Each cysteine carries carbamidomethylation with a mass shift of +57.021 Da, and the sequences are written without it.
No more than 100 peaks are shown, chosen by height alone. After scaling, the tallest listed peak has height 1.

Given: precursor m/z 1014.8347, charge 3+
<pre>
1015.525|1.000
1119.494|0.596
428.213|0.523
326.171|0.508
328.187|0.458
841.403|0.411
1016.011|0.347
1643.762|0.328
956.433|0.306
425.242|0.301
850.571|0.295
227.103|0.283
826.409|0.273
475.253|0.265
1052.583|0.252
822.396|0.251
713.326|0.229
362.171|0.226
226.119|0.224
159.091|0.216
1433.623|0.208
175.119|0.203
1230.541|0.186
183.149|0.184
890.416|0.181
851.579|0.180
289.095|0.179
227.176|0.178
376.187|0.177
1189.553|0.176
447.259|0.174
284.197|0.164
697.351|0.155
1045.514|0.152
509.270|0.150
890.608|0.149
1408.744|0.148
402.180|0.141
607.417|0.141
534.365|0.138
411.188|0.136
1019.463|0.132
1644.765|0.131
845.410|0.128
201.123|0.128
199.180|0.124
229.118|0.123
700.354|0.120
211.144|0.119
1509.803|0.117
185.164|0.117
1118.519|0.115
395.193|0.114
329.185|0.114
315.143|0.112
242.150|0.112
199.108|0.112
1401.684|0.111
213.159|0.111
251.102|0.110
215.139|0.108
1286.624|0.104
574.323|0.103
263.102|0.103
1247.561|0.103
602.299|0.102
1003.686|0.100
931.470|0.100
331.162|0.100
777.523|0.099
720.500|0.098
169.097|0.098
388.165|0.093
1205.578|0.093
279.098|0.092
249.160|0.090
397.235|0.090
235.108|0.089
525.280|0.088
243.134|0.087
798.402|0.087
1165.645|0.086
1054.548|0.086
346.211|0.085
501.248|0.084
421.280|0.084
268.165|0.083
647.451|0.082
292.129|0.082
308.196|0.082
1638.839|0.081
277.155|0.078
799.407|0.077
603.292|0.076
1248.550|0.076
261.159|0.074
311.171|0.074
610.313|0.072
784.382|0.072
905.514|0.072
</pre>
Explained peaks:
346.211: y(3) +QAK
509.270: y(4) +Y
610.313: y(5) +T
697.351: y(6) +S
784.382: y(7) +S
841.403: y(8) +G
956.433: y(9) +D
1119.494: y(10) +Y
1247.561: y(11) +Q
1433.623: y(12) +W
1643.762: y(14) +PI
822.396: y(14) 2+
213.159: b(2) +VL
328.187: b(3) +D
475.253: b(4) +F
574.323: b(5) +V
1286.624: b(11)
201.123: y(2)-NH3
329.185: y(3)-NH3
1230.541: y(11)-NH3
185.164: a(2)
447.259: a(4)
326.171: int VPE
362.171: int DFV
376.187: int LDF
388.165: int VCQ
402.180: int CQL
425.242: int VPEV
501.248: int VCQL
525.280: int PIWQ
713.326: int PEVVCQ
159.091: imm W
1644.765: y(14) M+1
Top hit: VLDFVPEVVCQLPIWQYDGSSTYQAK
Estimated confidence: 0.99
Alternatives: nothing close
Modifications: only the fixed ones
Formula: C140H208N32O42S
Calculated mass: 3041.4845 Da
Error: -0.7 ppm
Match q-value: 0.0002
Source protein: Glutamine synthetase (g.12758, A0A1B6FKB6)
Location: 77-102
Order not fixed by the main ion series: V1-L2, P6-Q11, P13-I14, Q24-K26

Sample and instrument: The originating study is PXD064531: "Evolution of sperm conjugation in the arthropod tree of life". The sample: organism: Cuerna striata; material: spermatostyles (pooled from several males); extract: SDS-PAGE gel slice, in-gel tryptic digest; fraction: gel slice 3. Digestion enzyme: trypsin. Spectra from Orbitrap Fusion Lumos.